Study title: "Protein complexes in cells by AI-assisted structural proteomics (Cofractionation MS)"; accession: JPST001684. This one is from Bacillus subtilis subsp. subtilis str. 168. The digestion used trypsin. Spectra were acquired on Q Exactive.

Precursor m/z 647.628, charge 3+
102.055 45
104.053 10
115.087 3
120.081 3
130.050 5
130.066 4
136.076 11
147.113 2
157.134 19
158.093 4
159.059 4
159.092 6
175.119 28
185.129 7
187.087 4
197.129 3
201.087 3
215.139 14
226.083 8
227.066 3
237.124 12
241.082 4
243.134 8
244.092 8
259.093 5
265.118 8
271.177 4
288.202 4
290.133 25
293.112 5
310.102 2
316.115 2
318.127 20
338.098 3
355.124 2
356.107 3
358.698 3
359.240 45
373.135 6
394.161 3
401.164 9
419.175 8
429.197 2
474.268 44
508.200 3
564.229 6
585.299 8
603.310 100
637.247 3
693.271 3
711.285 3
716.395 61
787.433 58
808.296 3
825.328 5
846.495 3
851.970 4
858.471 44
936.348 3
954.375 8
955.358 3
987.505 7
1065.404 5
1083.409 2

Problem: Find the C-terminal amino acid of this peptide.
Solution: Arginine (R)

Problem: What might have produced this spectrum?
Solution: MWTYENEEAAIEDALR
Probability: 0.99
Runners-up: nothing close

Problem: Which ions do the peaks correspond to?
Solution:
102.055	imm E
104.053	imm M
136.076	imm Y
157.134	AI-CO internal
158.093	y1-NH3
159.092	imm W
175.119	y1
185.129	AI internal
201.087	EA internal
215.139	IE-CO internal
226.083	EN-H2O internal
237.124	TY-CO internal
241.082	EE-H2O internal
243.134	IE internal
244.092	EN internal
259.093	EE internal
265.118	TY internal
271.177	y2-NH3
288.202	y2
290.133	a2
293.112	YE internal
316.115	EDA internal
318.127	b2
355.124	ENE-H2O internal
358.698	y6++
359.240	y3
373.135	ENE internal
394.161	TYE internal
401.164	b3-H2O
419.175	b3
429.197	AIED internal
474.268	y4
564.229	b4-H2O
585.299	y5-H2O
603.310	y5
693.271	b5-H2O
711.285	b5
716.395	y6
787.433	y7
808.296	b6-NH3
825.328	b6
858.471	y8
936.348	b7-H2O
954.375	b7
987.505	y9
1065.404	b8-H2O
1083.409	b8

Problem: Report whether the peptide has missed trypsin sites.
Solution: None.